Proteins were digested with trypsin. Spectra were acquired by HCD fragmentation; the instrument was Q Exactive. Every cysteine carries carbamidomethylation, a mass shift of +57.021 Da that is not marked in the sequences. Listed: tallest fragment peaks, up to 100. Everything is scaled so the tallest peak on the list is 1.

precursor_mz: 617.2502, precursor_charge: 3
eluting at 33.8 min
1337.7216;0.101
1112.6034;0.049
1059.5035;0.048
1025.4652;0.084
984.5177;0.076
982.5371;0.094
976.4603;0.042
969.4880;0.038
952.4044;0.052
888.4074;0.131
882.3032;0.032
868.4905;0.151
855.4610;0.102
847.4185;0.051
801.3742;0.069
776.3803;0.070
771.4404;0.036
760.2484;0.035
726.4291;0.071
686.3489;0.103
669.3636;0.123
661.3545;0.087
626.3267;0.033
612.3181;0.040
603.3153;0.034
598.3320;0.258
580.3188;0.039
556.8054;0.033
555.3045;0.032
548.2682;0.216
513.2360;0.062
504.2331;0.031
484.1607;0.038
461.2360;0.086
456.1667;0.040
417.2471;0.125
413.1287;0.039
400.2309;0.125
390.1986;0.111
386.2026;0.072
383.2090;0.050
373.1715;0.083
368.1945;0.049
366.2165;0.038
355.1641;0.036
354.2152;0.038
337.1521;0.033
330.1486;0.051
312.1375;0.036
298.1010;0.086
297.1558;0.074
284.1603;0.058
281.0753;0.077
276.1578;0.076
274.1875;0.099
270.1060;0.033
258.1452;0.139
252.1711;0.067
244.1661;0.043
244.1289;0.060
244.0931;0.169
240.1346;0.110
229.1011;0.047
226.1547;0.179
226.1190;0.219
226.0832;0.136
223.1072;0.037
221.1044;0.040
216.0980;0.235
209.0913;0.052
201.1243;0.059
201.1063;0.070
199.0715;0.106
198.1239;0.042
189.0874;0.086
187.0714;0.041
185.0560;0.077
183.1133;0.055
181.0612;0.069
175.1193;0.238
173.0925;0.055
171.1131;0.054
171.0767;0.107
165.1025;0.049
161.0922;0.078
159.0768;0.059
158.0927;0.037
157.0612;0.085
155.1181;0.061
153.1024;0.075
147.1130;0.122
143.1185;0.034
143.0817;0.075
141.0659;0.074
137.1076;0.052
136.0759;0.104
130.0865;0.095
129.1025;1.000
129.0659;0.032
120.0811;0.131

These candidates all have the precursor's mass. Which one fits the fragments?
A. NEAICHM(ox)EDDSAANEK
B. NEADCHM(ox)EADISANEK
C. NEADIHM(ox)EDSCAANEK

B, sequence NEADCHM(ox)EADISANEK. b and y ions matched in the spectrum: 5 for A, 10 for B and 5 for C.

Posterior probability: 99%
Ions assigned:
y1-H2O	129.1025
y1-NH3	130.0865
y1	147.1130
a2	216.0980
b2-H2O	226.0832
b2	244.0931
y2-H2O	258.1452
y2	276.1578
b3-NH3	298.1010
y3-NH3	373.1715
ISAN internal	386.2026
y3	390.1986
b4-NH3	413.1287
y4	461.2360
ADCH internal	484.1607
y5	548.2682
y6	661.3545
y7	776.3803
y8	847.4185
y9	976.4603
y10-CH4SO	1059.5035
Probably mixed in: STIPKPMTAAEPQKEEKPTPQR/4 at m/z 616.83, with y1 175.1193, b2 189.0874, y3 400.2309, y5 598.3320, y6 726.4291, y8 984.5177, y9 1112.6034, y11 1337.7216